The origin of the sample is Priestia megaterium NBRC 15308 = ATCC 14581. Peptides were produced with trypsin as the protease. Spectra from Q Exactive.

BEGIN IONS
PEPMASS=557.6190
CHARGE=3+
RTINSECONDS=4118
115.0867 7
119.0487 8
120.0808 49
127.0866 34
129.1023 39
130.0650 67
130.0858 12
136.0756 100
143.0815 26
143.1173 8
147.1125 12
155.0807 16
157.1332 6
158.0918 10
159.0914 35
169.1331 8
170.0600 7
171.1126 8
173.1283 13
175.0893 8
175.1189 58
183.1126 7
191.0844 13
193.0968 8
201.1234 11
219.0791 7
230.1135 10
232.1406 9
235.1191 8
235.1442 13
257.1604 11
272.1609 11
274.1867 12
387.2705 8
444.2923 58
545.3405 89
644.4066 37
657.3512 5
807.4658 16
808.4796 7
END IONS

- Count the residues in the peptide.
  15 residues.

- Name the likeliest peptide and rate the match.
  #1 SMTQESSLYVTGIVR, probability 99%

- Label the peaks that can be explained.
  136.0756 immonium Y, 143.1173 int. GI-CO, 158.0918 y1-NH3, 171.1126 int. GI, 173.1283 int. SL-CO, 175.1189 y1, 183.1126 int. SL-H2O, 191.0844 a2, 201.1234 int. SL, 219.0791 b2, 230.1135 int. TQ, 257.1604 y2-NH3, 272.1609 int. TGI, 274.1867 y2, 387.2705 y3, 444.2923 y4, 545.3405 y5, 644.4066 y6, 807.4658 y7

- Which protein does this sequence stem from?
  Asparagine--tRNA ligase (asnS, A0A0B6AUY3), residues 62 to 76.

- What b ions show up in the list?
  b2.

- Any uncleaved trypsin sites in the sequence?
  Missed cleavages: none.

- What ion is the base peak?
  The peak at m/z 136.0756 is immonium Y: the immonium ion of tyrosine.